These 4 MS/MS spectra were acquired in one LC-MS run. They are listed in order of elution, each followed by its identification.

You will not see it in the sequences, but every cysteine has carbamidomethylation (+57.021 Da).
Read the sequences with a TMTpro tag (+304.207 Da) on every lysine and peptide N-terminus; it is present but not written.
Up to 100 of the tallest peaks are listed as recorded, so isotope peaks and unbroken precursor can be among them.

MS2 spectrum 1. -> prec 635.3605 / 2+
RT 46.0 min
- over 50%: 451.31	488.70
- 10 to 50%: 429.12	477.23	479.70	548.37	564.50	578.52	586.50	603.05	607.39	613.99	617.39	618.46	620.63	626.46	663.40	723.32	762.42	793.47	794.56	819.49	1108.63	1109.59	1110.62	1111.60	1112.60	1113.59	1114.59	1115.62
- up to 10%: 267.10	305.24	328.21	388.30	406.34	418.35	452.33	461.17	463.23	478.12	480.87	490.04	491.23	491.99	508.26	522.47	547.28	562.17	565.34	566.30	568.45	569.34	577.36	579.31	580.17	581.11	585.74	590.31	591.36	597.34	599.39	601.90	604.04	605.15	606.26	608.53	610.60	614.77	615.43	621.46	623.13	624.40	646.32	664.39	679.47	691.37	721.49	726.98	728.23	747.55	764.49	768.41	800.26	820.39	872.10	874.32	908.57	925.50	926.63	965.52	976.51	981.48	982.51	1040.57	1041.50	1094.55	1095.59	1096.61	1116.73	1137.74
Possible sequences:
1. GDSVVYGLR (prob. 90%)
Modified residues: only the fixed ones; Molecular formula: C50[13C]7H93N13[15N]2O17; Calculated monoisotopic mass: 1268.7049 Da; Precursor mass error: +1.2 ppm; Order not fixed by the main ion series: G1-D2
Peak annotations: 328.21 (y3-NH3) | 477.23 (b2) | 478.12 (b2 isotope) | 491.23 (y4-NH3) | 508.26 (y4) | 564.50 (b3) | 565.34 (b3 isotope) | 590.31 (y5-NH3) | 607.39 (y5) | 608.53 (y5 isotope) | 626.46 (p-H2O++) | 663.40 (b4) | 664.39 (b4 isotope) | 762.42 (b5) | 793.47 (y7) | 794.56 (y7 isotope) | 925.50 (b6) | 926.63 (b6 isotope) | 982.51 (b7) | 1095.59 (b8) | 1096.61 (b8 isotope)

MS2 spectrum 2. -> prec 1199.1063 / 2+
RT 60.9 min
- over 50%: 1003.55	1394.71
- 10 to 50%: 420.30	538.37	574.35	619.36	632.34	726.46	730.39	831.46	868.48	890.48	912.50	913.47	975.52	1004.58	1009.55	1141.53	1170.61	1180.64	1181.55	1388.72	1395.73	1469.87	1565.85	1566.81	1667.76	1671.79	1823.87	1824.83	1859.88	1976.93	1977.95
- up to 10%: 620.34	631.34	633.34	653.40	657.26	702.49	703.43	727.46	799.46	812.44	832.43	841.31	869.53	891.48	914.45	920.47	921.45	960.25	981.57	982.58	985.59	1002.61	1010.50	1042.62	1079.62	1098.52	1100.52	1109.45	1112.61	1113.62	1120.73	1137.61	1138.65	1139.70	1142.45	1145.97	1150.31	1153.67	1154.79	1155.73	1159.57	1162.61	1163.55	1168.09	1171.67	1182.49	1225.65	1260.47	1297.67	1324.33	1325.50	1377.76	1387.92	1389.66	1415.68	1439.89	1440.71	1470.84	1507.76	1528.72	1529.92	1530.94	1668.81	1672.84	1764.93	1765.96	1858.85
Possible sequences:
1. GPDGVCIPCQPGEPGQLVGR (prob. 99%)
Modified residues: only the fixed ones; Molecular formula: C95[13C]7H166N28[15N]2O32S2; Calculated monoisotopic mass: 2396.1901 Da; Precursor mass error: +3.3 ppm; Order not fixed by the main ion series: G1-D3, G12-E13, P14-R20
Peak annotations: 574.35 (b3) | 631.34 (b4) | 702.49 (a5) | 726.46 (y7) | 727.46 (y7 isotope) | 730.39 (b5) | 890.48 (b6) | 891.48 (b6 isotope) | 912.50 (y9) | 975.52 (a7) | 985.59 (b7-H2O) | 1003.55 (b7) | 1004.58 (b7 isotope) | 1009.55 (y10) | 1010.50 (y10 isotope) | 1100.52 (b8) | 1137.61 (y11) | 1138.65 (y11 isotope) | 1297.67 (y12) | 1377.76 (y13-NH3) | 1388.72 (b10) | 1389.66 (b10 isotope) | 1394.71 (y13) | 1395.73 (y13 isotope) | 1507.76 (y14) | 1667.76 (y15) | 1668.81 (y15 isotope) | 1671.79 (b13) | 1672.84 (b13 isotope) | 1823.87 (y17) | 1824.83 (y17 isotope)

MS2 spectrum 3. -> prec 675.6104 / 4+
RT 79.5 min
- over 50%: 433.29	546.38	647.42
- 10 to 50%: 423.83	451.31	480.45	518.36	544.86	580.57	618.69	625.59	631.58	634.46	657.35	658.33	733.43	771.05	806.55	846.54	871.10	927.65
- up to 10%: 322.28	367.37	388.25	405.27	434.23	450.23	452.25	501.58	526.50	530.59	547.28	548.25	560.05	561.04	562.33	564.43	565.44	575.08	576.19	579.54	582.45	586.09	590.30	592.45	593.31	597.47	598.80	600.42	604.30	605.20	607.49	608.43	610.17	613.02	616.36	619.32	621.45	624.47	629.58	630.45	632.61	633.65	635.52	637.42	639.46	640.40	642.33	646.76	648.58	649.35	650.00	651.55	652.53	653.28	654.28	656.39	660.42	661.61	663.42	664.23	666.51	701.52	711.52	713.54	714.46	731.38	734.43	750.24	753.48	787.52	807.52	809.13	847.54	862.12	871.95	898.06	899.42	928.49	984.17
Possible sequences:
1. LTDVILEADQNDSQSLELVHR (prob. 99%)
Modified residues: only the fixed ones; Molecular formula: C109[13C]7H192N30[15N]2O41; Calculated monoisotopic mass: 2698.4098 Da; Precursor mass error: +1.0 ppm; Order not fixed by the main ion series: L1-D3, N11-R21
Peak annotations: 423.83 (b5++) | 433.29 (y11+++) | 480.45 (b6++) | 580.57 (b8++) | 618.69 (y16+++) | 634.46 (b3) | 635.52 (b3 isotope) | 640.40 (y11-H2O++) | 713.54 (y12++) | 733.43 (b4) | 734.43 (b4 isotope) | 771.05 (y13++) | 806.55 (y14++) | 846.54 (b5) | 847.54 (b5 isotope) | 871.10 (y15++) | 927.65 (y16++)

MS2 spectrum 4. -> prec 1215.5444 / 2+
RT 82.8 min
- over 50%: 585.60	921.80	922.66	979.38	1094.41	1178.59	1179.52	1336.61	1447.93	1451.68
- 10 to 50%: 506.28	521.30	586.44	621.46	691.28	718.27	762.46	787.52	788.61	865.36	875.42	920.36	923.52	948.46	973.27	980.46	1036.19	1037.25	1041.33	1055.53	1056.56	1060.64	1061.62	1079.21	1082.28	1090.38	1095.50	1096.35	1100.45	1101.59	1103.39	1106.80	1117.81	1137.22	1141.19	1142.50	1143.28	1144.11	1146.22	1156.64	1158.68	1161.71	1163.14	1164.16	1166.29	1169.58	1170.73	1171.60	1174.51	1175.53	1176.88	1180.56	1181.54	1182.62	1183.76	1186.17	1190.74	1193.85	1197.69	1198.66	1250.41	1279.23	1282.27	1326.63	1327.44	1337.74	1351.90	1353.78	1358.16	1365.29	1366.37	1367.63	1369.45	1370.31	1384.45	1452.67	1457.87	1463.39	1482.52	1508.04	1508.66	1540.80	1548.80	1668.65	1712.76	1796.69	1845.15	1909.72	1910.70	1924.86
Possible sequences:
1. TDLGAWLCDDNFPDDESR (prob. 99%)
Modified residues: only the fixed ones; Molecular formula: C97[13C]7H153N25[15N]2O38S; Calculated monoisotopic mass: 2429.0766 Da; Precursor mass error: -1.0 ppm; Order not fixed by the main ion series: T1-D2, C8-D9, P13-D14, D15-R18
Peak annotations: 506.28 (y4) | 521.30 (b2) | 691.28 (b4) | 718.27 (y6) | 762.46 (b5) | 865.36 (y7) | 948.46 (b6) | 979.38 (y8) | 980.46 (y8 isotope) | 1061.62 (b7) | 1094.41 (y9) | 1095.50 (y9 isotope) | 1336.61 (b9) | 1337.74 (b9 isotope) | 1369.45 (y11) | 1370.31 (y11 isotope) | 1451.68 (b10) | 1452.67 (b10 isotope) | 1482.52 (y12) | 1668.65 (y13) | 1712.76 (b12) | 1796.69 (y15) | 1909.72 (y16) | 1910.70 (y16 isotope) | 1924.86 (b14)

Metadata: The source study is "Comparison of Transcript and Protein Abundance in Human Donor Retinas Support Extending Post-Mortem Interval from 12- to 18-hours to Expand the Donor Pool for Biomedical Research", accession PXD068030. Organism(s): Homo sapiens. Retina punches were lysed in SDS/TEAB by bead beating and sonication, then S-Trap trypsin digested and TMTpro 16-plex labelled. The mixture was split into 20 online high-pH fractions, then run on low-pH 140-min RP LC on an Orbitrap Eclipse with SPS-MS3. The sample: material: retina (macular punch inferior to fovea); mixed in multiplex: post-mortem interval 12 h and 18 h, 7 donors; fraction: high pH fraction 21% acetonitrile. Proteins were digested with trypsin. Instrument used: Orbitrap Eclipse. Fragmentation used: CID. Fragment masses are of low resolution, good to about 0.5 m/z.